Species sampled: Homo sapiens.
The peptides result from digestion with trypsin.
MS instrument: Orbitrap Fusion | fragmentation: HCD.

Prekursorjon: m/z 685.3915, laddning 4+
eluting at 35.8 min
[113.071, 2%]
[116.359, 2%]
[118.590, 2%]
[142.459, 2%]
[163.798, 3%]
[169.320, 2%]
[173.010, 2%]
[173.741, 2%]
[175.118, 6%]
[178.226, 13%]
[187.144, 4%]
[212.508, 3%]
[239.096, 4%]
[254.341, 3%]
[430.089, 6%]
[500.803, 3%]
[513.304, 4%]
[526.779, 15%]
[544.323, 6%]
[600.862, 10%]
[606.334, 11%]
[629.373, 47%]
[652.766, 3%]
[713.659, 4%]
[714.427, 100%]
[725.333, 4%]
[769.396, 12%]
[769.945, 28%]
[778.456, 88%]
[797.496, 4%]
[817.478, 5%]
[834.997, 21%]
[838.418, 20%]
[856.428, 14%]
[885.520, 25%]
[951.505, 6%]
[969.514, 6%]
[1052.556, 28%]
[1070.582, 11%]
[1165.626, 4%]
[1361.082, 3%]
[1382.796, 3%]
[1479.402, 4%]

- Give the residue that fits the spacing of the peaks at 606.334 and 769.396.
  The gap is 163.062, which matches tyrosine (Y), residue mass 163.063.

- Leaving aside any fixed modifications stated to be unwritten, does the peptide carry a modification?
  None.

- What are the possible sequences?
  ILHNGAYSLTLQGLGISWLGLRSLR
Match probability: 99%

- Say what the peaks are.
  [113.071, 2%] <unknown>
[116.359, 2%] <unknown>
[118.590, 2%] <unknown>
[142.459, 2%] <unknown>
[163.798, 3%] <unknown>
[169.320, 2%] <unknown>
[173.010, 2%] <unknown>
[173.741, 2%] <unknown>
[175.118, 6%] <y1>
[178.226, 13%] <unknown>
[187.144, 4%] <unknown>
[212.508, 3%] <unknown>
[239.096, 4%] <unknown>
[254.341, 3%] <unknown>
[430.089, 6%] <unknown>
[500.803, 3%] <y8²⁺>
[513.304, 4%] <unknown>
[526.779, 15%] <b10-H2O²⁺>
[544.323, 6%] <y9²⁺>
[600.862, 10%] <y10²⁺>
[606.334, 11%] <b6>
[629.373, 47%] <y11²⁺>
[652.766, 3%] <unknown>
[713.659, 4%] <unknown>
[714.427, 100%] <y13²⁺>
[725.333, 4%] <unknown>
[769.396, 12%] <b7>
[769.945, 28%] <y14-NH3²⁺>
[778.456, 88%] <y14²⁺>
[797.496, 4%] <y7-NH3>
[817.478, 5%] <unknown>
[834.997, 21%] <y15²⁺>
[838.418, 20%] <b8-H2O>
[856.428, 14%] <b8>
[885.520, 25%] <y16²⁺>
[951.505, 6%] <b9-H2O>
[969.514, 6%] <b9>
[1052.556, 28%] <b10-H2O>
[1070.582, 11%] <unknown>
[1165.626, 4%] <b11-H2O>
[1361.082, 3%] <unknown>
[1382.796, 3%] <unknown>
[1479.402, 4%] <unknown>

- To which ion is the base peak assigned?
  The peak at m/z 714.427 is the ion y13²⁺, which here means the last 13 residues (GLGISWLGLRSLR), charge 2+.

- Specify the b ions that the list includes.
  b6, b7, b8 and b9.

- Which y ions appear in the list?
  y1, y8, y9, y10, y11, y13, y14, y15 and y16.